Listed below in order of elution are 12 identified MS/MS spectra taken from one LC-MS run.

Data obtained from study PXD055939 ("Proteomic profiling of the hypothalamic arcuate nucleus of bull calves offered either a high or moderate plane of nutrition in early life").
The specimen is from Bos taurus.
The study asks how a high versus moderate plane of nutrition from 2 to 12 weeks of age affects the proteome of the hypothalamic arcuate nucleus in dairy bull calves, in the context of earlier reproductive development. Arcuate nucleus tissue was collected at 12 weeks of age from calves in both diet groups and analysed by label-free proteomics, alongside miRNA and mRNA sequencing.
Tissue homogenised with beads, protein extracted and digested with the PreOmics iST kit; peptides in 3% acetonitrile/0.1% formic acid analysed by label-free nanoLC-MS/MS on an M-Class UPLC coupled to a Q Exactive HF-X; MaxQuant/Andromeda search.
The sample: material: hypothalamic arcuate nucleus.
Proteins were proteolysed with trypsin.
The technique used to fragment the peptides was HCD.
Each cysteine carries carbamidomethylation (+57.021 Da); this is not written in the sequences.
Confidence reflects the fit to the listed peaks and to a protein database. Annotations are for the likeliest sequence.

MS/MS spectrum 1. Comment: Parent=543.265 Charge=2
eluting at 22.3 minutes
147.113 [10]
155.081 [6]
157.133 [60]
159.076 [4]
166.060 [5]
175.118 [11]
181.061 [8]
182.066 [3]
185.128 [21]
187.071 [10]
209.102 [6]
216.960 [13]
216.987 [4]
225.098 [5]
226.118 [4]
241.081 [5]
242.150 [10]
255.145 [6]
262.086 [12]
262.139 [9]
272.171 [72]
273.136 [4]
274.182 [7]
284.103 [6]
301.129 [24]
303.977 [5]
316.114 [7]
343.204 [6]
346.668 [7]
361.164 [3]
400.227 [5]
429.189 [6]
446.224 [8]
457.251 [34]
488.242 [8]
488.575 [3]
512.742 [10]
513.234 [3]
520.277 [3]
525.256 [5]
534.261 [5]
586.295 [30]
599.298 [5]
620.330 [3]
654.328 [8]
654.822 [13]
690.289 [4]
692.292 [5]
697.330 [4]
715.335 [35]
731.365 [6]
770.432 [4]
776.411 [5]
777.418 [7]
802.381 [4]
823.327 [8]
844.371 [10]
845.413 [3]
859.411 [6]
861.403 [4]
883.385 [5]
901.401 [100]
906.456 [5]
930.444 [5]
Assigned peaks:
mz,ion
175.118,y1 +R
272.171,y2 +P
343.204,y3 +A
400.227,y4 +G
457.251,y5 +G
586.295,y6 +E
715.335,y7 +E
844.371,y8 +E
901.401,y9 +G
185.128,b2 +AL
242.150,b3 +G
255.145,y2-17
697.330,y7-18
883.385,y9-18
157.133,a2
534.261,parent-18(2+)
159.076,internal GE-28
187.071,internal GE
226.118,internal GAP
316.114,internal GEE
Plausible peptides: {"ALGEEEGGAPR": "almost certain"}
Intensity explained: 61% | Cleavages seen: 9 of 10 | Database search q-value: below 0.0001

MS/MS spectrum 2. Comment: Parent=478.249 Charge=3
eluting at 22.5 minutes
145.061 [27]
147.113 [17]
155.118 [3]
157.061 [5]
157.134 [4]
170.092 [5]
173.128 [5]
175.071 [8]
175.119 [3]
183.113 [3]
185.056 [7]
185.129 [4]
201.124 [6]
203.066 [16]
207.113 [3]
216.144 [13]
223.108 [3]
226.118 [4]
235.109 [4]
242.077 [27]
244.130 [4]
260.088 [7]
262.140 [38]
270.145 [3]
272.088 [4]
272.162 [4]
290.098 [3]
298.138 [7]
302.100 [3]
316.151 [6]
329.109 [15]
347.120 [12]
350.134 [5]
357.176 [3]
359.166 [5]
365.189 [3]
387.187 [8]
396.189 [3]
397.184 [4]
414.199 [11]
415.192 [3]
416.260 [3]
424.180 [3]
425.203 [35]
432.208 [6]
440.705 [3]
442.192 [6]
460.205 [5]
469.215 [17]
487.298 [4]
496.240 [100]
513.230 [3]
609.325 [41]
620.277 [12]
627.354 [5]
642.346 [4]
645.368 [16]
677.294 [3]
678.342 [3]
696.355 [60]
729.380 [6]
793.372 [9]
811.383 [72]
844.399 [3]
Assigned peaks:
mz,ion
175.119,y1 +R
416.260,y3 +LQ
487.298,y4 +A
645.368,y6 +GT
226.118,b3 +AGP
620.277,b6 +HEQ
359.166,b7(2+) +P
627.354,y6-18
414.199,b9-18(2+)
Plausible peptides: {"AGPHEQPAGTALQR": "highly likely"}
Intensity explained: 8% | Cleavages seen: 7 of 13 | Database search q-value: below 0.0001
Likely interfering peptide: GSDSIAYDK, 2+, precursor 478.22. Ions: b2 145.061, y1 147.113, b3 260.088, y2 262.140, b4 347.120, y3 425.203, b5 460.205, y4 496.240, y5 609.325, y6 696.355, y7 811.383

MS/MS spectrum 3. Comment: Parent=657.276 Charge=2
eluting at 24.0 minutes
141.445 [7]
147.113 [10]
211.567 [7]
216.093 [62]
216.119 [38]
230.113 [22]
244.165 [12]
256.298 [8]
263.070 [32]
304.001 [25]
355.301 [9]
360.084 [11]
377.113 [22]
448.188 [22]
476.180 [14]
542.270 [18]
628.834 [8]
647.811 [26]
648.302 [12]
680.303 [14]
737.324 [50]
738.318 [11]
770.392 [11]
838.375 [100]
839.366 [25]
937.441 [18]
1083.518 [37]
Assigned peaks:
mz,ion
680.303,y6
737.324,y7 +G
838.375,y8 +T
937.441,y9 +V
263.070,b2 +M(ox)D
377.113,b3 +N
476.180,b4 +V
360.084,b3-17
448.188,a4
Plausible peptides: {"M(ox)DNVTGGMETSR": "highly likely"}
Intensity explained: 45% | Cleavages seen: 5 of 11 | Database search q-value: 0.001

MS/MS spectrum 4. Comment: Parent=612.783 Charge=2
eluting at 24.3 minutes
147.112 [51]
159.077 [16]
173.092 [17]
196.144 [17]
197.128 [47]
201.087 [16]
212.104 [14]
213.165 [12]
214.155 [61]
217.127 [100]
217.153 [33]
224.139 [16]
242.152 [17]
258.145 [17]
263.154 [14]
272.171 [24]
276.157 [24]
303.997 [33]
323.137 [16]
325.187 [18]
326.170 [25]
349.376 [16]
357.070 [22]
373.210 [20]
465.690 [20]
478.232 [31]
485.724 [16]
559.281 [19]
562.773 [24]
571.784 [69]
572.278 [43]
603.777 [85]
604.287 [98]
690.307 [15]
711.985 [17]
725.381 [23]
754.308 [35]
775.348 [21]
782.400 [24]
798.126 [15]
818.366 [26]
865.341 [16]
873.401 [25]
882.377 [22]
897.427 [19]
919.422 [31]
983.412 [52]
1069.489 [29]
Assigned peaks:
mz,ion
147.112,y1 +K
276.157,y2 +E
478.232,y4 +MA
754.308,y6 +EM(ox)
882.377,y7 +Q
983.412,y8 +T
242.152,b2 +QL
258.145,y2-18
690.307,y6-64
818.366,y7-64
865.341,y7-17
919.422,y8-64
224.139,b2-18
325.187,b3-18
326.170,b3-17
214.155,a2
603.777,parent-18(2+)
Plausible peptides: {"QLTQEM(ox)MAEK": "highly likely"}
Intensity explained: 38% | Cleavages seen: 6 of 9 | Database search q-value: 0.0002

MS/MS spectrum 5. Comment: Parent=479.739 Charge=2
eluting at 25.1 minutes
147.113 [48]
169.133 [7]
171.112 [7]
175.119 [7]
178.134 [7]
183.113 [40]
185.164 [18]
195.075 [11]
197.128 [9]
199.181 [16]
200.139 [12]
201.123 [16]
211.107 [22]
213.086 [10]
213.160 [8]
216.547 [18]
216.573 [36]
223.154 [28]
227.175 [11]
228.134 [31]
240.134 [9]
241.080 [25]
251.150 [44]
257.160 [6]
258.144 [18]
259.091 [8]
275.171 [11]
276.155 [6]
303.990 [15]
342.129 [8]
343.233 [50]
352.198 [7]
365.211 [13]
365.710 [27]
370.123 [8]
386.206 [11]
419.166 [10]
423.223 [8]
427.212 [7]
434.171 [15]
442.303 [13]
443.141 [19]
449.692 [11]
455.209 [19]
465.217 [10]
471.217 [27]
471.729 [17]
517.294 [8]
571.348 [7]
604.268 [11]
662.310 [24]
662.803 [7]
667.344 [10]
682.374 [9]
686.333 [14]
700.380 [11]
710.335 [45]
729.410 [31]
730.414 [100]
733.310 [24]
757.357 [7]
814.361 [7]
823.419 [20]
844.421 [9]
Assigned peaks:
mz,ion
147.113,y1 +K
343.233,y3 +PV
442.303,y4 +V
571.348,y5 +E
700.380,y6 +E
259.091,b2 +EE
682.374,y6-18
241.080,b2-18
370.123,b3-18
Plausible peptides: {"EEEEVPVK": "almost certain"}
Intensity explained: 16% | Cleavages seen: 5 of 7 | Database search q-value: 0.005

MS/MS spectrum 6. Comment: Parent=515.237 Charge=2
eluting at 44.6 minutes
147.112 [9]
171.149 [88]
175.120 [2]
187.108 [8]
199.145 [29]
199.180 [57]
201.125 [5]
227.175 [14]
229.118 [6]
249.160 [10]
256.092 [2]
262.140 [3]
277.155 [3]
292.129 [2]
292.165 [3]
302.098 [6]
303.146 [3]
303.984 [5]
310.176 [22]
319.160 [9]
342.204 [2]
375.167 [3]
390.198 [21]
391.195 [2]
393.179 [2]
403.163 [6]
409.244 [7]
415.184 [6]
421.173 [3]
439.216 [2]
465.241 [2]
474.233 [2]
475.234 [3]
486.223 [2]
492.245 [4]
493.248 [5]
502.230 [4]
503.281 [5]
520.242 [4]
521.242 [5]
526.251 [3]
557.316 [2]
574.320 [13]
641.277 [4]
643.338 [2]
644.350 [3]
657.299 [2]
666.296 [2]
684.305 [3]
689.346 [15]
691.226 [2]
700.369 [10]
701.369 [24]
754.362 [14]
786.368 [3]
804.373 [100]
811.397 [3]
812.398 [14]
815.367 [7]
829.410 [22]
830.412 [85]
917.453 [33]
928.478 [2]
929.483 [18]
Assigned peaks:
mz,ion
175.120,y1 +R
657.299,y5
815.367,y7 +SA
187.108,a2
Plausible peptides: {"DVSADFYGR": "highly likely"}
Intensity explained: 3% | Cleavages seen: 3 of 8 | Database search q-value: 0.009
Likely interfering peptide: VVEGSFVYK, 2+, precursor 514.28. Ions: y1 147.112, b2 199.145, y2 310.176, y3 409.244, y6 700.369, y7 829.410, y8 928.478

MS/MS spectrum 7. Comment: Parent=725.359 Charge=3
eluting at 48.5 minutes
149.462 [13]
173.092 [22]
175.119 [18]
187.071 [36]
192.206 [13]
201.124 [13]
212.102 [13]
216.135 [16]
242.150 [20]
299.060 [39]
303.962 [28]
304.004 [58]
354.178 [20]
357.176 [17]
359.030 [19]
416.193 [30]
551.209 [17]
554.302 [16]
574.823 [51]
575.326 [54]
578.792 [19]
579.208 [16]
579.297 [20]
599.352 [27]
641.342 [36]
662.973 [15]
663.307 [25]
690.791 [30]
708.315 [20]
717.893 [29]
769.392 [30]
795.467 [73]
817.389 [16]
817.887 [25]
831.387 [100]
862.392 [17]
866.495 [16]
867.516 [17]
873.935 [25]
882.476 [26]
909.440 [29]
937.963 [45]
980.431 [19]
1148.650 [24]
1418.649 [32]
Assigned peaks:
mz,ion
831.387,y7
416.193,y7(2+)
1418.649,y12
817.389,y14(2+) +SK
873.935,y15(2+) +L
909.440,y16(2+) +A
937.963,y17(2+) +G
187.071,b2 +GE
357.176,b4 +IG
242.150,internal IGA
817.887,y14(2+) iso1
Plausible peptides: {"GEIGALSKPETM(ox)LPESENQK": "highly likely"}
Intensity explained: 30% | Cleavages seen: 7 of 19 | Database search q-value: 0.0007

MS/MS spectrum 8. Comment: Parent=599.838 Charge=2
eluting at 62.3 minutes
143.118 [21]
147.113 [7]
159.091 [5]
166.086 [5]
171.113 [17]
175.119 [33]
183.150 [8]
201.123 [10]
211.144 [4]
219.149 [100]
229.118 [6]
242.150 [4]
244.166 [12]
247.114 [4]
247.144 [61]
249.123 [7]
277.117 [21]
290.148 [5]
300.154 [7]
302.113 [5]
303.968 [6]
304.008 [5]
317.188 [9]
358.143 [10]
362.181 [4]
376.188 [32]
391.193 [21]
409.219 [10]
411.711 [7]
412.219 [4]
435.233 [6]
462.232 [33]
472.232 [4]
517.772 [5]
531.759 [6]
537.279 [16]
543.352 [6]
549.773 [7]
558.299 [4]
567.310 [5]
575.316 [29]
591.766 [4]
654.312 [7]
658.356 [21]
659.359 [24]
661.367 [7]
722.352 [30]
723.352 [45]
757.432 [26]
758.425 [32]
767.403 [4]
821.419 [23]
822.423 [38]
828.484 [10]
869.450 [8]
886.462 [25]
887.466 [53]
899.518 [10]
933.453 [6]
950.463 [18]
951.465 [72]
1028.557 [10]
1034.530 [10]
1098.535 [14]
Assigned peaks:
mz,ion
147.113,y1 +K
244.166,y2 +P
543.352,y5 +VSL
757.432,y7 +VD
828.484,y8 +A
899.518,y9 +A
1028.557,y10 +E
171.113,b2 +AV
300.154,b3 +E
143.118,a2
Plausible peptides: {"AVEAAVDVSLPK": "highly likely"}
Intensity explained: 12% | Cleavages seen: 7 of 11 | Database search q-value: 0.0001
Likely interfering peptide: VFEVM(ox)LATDR, 2+, precursor 598.80. Ions: y1 175.119, b2 247.144, b3 376.188, y3 391.193, y4 462.232, y5 575.316, y6 722.352, y7 821.419, y8 950.463

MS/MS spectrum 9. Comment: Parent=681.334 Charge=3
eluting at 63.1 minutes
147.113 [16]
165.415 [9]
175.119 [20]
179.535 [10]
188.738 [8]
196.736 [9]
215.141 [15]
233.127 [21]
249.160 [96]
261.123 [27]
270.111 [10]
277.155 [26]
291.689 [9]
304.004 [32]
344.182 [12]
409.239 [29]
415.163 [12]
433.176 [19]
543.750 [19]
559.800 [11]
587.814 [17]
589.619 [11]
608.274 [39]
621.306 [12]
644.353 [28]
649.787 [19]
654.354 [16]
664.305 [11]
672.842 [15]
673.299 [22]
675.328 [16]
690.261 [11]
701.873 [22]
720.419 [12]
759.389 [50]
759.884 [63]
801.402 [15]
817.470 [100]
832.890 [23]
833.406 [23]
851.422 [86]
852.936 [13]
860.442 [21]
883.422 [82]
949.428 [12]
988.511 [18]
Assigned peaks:
mz,ion
175.119,y1 +R
587.814,y10(2+)
644.353,y11(2+) +L
701.873,y12(2+) +D
759.389,y13(2+) +D
832.890,y14(2+) +M(ox)
883.422,y15(2+) +T
277.155,b2 +YL
851.422,y15-64(2+)
249.160,a2
675.328,parent-18(3+)
759.884,y13(2+) iso1
Plausible peptides: {"YLTM(ox)DDLTTAVEENRVR": "highly likely"}
Intensity explained: 45% | Cleavages seen: 7 of 16 | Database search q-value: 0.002

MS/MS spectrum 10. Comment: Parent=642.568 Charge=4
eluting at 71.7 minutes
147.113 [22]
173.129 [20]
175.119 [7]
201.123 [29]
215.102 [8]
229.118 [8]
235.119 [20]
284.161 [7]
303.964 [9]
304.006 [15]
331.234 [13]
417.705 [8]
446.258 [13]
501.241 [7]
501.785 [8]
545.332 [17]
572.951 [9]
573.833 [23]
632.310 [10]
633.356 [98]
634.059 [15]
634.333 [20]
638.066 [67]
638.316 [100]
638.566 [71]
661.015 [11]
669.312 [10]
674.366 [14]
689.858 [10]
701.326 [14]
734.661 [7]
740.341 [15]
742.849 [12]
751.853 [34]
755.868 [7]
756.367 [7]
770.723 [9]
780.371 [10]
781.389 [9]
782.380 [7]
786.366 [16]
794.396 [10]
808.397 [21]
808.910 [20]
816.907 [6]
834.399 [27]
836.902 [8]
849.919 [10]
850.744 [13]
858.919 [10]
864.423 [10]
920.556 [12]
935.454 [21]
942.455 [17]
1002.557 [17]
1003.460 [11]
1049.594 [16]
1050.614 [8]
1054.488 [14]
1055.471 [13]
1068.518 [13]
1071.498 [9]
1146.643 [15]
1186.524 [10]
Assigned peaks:
mz,ion
147.113,y1 +K
331.234,y3 +AL
446.258,y4 +D
545.332,y5 +V
674.366,y6 +E
834.399,y7 +C
417.705,y7(2+)
935.454,y8 +T
770.723,y19(3+)
816.907,b13(2+)
701.326,b11-17(2+)
751.853,b12-17(2+)
808.397,b13-17(2+)
858.919,b14-17(2+)
1003.460,b16-17(2+)
638.066,parent-18(4+)
638.316,parent-17(4+)
638.566,parent-17(4+) iso1
Plausible peptides: {"QESNEYRRQVQTLTCEVDALK": "highly likely"}
Intensity explained: 42% | Cleavages seen: 8 of 20 | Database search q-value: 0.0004

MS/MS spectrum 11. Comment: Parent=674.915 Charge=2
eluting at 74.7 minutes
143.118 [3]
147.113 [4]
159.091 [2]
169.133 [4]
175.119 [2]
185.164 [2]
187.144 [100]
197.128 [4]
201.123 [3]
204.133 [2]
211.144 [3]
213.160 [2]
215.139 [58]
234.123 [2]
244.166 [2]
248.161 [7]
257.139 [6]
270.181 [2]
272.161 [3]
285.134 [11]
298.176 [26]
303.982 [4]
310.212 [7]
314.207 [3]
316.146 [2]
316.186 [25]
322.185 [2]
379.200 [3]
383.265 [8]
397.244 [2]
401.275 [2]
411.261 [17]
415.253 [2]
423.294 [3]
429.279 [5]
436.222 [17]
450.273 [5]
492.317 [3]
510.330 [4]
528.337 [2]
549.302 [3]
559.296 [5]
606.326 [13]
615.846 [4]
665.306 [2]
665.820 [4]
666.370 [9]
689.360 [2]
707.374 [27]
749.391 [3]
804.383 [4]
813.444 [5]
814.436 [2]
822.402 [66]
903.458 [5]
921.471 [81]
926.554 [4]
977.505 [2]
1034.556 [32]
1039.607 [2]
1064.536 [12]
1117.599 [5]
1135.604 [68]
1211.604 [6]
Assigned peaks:
mz,ion
147.113,y1 +K
244.166,y2 +P
813.444,y9
1039.607,y11 +IL
211.144,b2 +LP
310.212,b3 +V
423.294,b4 +I
298.176,y3-17
397.244,y4-17
Plausible peptides: {"LPVILSSAGPVAPK": "highly likely"}
Intensity explained: 8% | Cleavages seen: 6 of 13 | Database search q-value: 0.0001
Likely interfering peptide: TLTIVDTGIGMTK, 2+, precursor 675.37. Ions: b2 215.139, y2 248.161, b3 316.186, y3 379.200, y4 436.222, b5 528.337, y5 549.302, y6 606.326, y7 707.374, y8 822.402, y9 921.471, y10 1034.556, y11 1135.604

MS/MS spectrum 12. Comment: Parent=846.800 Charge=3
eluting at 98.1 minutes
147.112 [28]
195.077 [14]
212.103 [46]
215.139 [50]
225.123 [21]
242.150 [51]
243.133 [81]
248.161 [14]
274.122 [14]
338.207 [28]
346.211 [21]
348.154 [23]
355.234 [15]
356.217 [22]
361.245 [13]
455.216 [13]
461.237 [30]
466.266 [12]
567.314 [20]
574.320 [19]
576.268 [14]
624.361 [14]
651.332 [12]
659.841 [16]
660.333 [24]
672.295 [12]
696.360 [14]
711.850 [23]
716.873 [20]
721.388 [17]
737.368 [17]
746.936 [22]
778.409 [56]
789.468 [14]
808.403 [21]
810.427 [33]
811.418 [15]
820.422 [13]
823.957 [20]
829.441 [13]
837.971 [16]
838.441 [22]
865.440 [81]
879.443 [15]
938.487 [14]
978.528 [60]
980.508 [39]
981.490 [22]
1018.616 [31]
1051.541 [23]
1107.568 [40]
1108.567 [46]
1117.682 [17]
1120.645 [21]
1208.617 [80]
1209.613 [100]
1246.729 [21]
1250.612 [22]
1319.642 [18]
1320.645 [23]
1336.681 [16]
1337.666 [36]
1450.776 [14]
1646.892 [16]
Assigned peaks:
mz,ion
624.361,y6
810.427,y8 +GE
938.487,y9 +Q
1646.892,y16
823.957,y16(2+)
1120.645,y22(2+)
212.103,b2 +NP
461.237,y9-17(2+)
195.077,b2-17
Plausible peptides: {"NPSPVVAQVPSVLQALQGEGALAHR": "highly likely"}
Intensity explained: 12% | Cleavages seen: 6 of 24 | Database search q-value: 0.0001
Likely interfering peptide: ELLQTELSGFLDAQK, 2+, precursor 846.45. Ions: y1 147.112, b2 243.133, y3 346.211, b3 356.217, y5 574.320, y6 721.388, y7 778.409, y9 978.528, y10 1107.568, y11 1208.617, y12 1336.681